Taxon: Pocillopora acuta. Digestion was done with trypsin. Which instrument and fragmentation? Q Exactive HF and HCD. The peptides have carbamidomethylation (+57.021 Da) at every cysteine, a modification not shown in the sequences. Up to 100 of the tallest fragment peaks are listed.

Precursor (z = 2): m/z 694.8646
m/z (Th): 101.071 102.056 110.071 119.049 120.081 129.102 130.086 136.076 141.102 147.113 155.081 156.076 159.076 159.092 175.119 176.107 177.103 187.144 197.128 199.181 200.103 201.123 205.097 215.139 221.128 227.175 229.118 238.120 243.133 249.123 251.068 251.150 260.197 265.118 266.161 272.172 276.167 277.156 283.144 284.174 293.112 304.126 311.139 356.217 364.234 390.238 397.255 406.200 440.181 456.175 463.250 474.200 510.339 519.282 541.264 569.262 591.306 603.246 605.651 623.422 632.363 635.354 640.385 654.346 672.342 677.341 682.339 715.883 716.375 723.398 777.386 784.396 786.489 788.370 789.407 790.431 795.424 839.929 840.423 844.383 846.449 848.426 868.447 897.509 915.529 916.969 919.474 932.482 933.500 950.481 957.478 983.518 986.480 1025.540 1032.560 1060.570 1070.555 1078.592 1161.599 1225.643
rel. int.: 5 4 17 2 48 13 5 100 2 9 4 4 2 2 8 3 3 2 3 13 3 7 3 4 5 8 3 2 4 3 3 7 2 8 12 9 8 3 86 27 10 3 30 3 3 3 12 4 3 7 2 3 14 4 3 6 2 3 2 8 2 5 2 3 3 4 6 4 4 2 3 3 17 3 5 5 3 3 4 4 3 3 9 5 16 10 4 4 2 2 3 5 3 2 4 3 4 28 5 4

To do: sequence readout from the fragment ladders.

With m/z 694.8646 and charge 2+, the precursor has a neutral mass of 1387.715 Da.

The y ions, taken from the C-terminus, build up from water plus a proton (19.018):
y1 147.113: +128.095 = K
y2 284.174: +137.061 = H
y3 397.255: +113.081 = L/I
y4 510.339: +113.084 = L/I
y5 623.422: +113.083 = L/I
y6 786.489: +163.067 = Y
y7 915.529: +129.040 = E
y8 1078.592: +163.063 = Y
Last y -> MH+ (whole peptide): 310.13 = tentatively F + Y, order unknown

b series read N-terminus first; origin at a proton (1.007):
b2 311.139: +310.132 = tentatively F + Y, order unknown
b3 474.200: +163.061 = Y
b4 603.246: +129.046 = E

These steps get as far as [gap 310.132]YEYLLLHK, leaving the gaps open. L stands for leucine or isoleucine, which have the same mass.

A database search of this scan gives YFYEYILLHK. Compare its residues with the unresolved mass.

YF weighs 310.132, for the gap of 310.132.
Calculated mass 1387.718 Da; observed 1387.715 Da.

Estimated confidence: 99%
Interpreted peaks:
102.056,imm(E)
110.071,imm(H)
120.081,imm(F)
129.102,y1-H2O
130.086,y1-NH3
136.076,imm(Y)
147.113,y1
199.181,internal IL-CO
227.175,internal IL
251.150,internal LH
265.118,internal YE-CO
266.161,y2-H2O
277.156,internal YI
283.144,a2
284.174,y2
293.112,internal YE
311.139,b2
364.234,internal LLH
390.238,internal YIL
397.255,y3
406.200,internal EYI
440.181,internal FYE
456.175,internal YEY
474.200,b3
510.339,y4
519.282,internal EYIL
569.262,internal YEYI
603.246,b4
623.422,y5
786.489,y6
915.529,y7
1078.592,y8